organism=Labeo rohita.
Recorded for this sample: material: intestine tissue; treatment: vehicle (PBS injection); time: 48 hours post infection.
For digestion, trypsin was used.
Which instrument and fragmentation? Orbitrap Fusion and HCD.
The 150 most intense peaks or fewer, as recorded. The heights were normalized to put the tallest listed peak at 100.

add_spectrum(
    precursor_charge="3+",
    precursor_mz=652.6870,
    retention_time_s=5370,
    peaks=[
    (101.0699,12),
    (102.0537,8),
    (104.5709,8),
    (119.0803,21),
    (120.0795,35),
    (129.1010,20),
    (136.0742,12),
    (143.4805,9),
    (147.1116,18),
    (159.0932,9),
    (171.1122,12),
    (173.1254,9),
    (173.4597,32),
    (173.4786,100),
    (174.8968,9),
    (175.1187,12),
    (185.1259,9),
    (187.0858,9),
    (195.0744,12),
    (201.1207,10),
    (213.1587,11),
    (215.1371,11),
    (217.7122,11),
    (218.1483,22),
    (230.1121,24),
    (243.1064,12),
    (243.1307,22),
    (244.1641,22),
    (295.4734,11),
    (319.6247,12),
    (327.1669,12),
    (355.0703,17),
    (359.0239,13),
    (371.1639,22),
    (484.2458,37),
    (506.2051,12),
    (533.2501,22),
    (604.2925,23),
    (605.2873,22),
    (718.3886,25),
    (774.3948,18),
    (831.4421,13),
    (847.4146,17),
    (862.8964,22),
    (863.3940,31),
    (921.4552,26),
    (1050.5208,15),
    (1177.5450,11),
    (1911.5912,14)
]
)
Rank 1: (cam)-ANQLPLVIEFTEQTAPK, probability 75%
Measured neutral mass: 1955.039 Da
Fragment annotation:
* 484.25 = b4
* 120.08 = immonium F
* 921.46 = y8
* 244.16 = y2
* 371.16 = b3
* 129.10 = y1-H2O
* 774.39 = y7
* 147.11 = y1
* 243.11 = b2
* 101.07 = a1
* 102.05 = immonium E